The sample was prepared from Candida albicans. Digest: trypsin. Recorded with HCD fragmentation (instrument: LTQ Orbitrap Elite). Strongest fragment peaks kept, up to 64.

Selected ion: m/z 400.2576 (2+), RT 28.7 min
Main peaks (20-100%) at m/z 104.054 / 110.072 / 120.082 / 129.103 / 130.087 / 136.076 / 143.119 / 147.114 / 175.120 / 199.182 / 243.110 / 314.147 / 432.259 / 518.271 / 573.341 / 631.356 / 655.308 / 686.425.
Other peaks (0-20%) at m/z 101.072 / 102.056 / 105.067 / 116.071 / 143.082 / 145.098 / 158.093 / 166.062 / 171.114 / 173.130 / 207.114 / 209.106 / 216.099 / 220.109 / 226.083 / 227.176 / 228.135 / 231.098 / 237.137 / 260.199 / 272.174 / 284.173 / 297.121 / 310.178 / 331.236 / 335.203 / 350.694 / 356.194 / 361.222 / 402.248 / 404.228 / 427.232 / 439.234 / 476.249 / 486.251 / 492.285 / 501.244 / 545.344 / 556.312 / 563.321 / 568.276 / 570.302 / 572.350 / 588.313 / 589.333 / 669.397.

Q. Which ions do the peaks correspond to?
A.
199.182	a_2
573.341	y_5
129.103	y_1-H2O
314.147	int. NQA
147.114	y_1
130.087	y_1-NH3
686.425	y_6
427.232	int. INQA
669.397	y_6-NH3
331.236	y_3
260.199	y_2
335.203	y_6-NH3^2
227.176	b_2
101.072	Imm-Q
556.312	y_5-NH3
356.194	int. INQ

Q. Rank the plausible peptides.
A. IINQAIK
ID confidence: 0.98
Other candidates: -